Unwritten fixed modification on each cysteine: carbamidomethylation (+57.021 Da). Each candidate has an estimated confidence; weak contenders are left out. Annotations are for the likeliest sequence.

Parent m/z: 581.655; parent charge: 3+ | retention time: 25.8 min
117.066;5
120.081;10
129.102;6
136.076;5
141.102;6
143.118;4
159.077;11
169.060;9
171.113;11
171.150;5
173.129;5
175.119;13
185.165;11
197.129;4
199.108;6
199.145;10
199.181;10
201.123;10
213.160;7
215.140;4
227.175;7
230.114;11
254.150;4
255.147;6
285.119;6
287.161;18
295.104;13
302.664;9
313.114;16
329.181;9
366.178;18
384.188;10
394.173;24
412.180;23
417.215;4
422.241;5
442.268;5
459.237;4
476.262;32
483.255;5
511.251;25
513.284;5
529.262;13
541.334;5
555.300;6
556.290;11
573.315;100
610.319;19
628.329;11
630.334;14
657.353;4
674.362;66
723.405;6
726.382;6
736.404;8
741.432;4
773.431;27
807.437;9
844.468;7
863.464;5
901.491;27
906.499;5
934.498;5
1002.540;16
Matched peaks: 175.119 -> y1 +R; 476.262 -> y4 +PGF; 573.315 -> y5 +P; 287.161 -> y5 2+; 674.362 -> y6 +T; 773.431 -> y7 +V; 844.468 -> y8 +A; 901.491 -> y9 +G; 1002.540 -> y10 +T; 529.262 -> b6; 628.329 -> b7 +V; 459.237 -> y4-NH3; 556.290 -> y5-NH3; 741.432 -> y15-H2O 2+; 169.060 -> b2-H2O; 313.114 -> b4-H2O; 412.180 -> b5-H2O; 511.251 -> b6-H2O; 610.319 -> b7-H2O; 723.405 -> b8-H2O; 159.077 -> a2; 143.118 -> AV-CO internal; 171.113 -> AV internal; 171.150 -> VV-CO internal; 173.129 -> VT-CO internal; 185.165 -> VL-CO internal; 197.129 -> LT-H2O internal; 199.108 -> TP internal; 199.145 -> VV internal; 201.123 -> VT internal; 213.160 -> VL internal; 215.140 -> LT internal; 230.114 -> TGA internal; 329.181 -> TGAV internal; 120.081 -> immonium F
Peptide call: EGGSVVVLTGAVTPPGFR [near certain, 99%]
Mods: none; Elemental formula: C78H127N21O24; Theoretical neutral mass: 1741.9363 Da; Explained intensity: 72%; Backbone bonds with an ion: 10 of 17

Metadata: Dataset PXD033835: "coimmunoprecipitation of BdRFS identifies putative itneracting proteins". Sample organism: Brachypodium distachyon. Enzyme used for proteolysis: trypsin. Instrument: Q Exactive HF, HCD.